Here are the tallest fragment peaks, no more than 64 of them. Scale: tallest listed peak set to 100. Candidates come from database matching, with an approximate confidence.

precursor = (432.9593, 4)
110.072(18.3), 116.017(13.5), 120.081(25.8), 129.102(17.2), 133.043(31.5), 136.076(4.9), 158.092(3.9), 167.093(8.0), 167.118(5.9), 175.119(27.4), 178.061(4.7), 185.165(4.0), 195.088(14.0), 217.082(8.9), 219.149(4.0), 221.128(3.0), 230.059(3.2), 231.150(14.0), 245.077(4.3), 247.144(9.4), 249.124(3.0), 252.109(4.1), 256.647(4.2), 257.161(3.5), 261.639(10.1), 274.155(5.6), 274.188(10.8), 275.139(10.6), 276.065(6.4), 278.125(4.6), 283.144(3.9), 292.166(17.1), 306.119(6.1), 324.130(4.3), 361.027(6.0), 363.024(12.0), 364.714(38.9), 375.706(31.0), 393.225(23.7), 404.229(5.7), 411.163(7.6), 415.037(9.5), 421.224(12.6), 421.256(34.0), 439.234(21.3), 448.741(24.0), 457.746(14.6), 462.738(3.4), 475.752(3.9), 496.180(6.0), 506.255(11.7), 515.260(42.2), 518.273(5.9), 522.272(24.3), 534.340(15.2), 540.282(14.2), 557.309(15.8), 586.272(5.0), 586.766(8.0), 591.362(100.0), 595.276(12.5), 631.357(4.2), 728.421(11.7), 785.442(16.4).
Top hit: KYFTC[Carbamidomethyl]DEGHGIFVR (0.99)
PTMs: carbamidomethylation on C5 | Molecular formula: C78H113N21O22S | Calculated mass: 1727.8090 Da | Error: -0.5 ppm | Share of listed intensity explained: 79% | Protein: Dynactin subunit 1 (DCTN1, Q14203) | Organism: Homo sapiens | Measured neutral mass: 1727.808 Da | Order taken from the database: K1-Y2
Fragment ions:
imm H 110.072
imm F 120.081
imm C(cam) 133.043
imm Y 136.076
y1-NH3 158.092
internal GH-CO 167.093
y1 175.119
internal GH 195.088
internal DE-CO 217.082
internal FV-CO 219.149
internal FT-CO 221.128
internal DE 245.077
internal FV 247.144
internal FT 249.124
internal GHG 252.109
y2-NH3 257.161
b4-H2O++ 261.639
b2-H2O 274.155
y2 274.188
b2-NH3 275.139
internal C[Carbamidomethyl]D 276.065
b2 292.166
internal EGH-H2O 306.119
internal EGH 324.130
y6++ 364.714
y7++ 393.225
y3-NH3 404.229
b3-H2O 421.224
y3 421.256
b3 439.234
y8-H2O++ 448.741
y8++ 457.746
y9-H2O++ 506.255
y9++ 515.260
b4-H2O 522.272
y4 534.340
b4 540.282
y10-H2O++ 586.272
y10-NH3++ 586.766
y5 591.362
y10++ 595.276
y6 728.421
y7 785.442

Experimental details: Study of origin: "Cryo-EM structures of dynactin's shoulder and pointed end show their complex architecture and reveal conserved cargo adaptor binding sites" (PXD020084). The sample analysed here came from Homo sapiens. Experimental condition: run type: fraction series; material: purified dynactin complex from brain; treatment: BS3 crosslinking; dose: 1.5 mM BS3; time: 2 hours crosslinking at 4 °C; extract: strong cation exchange crosslink enrichment; fraction: SCX fractions 22-23. Digestion protease: trypsin. Spectra were acquired on Orbitrap Fusion Lumos.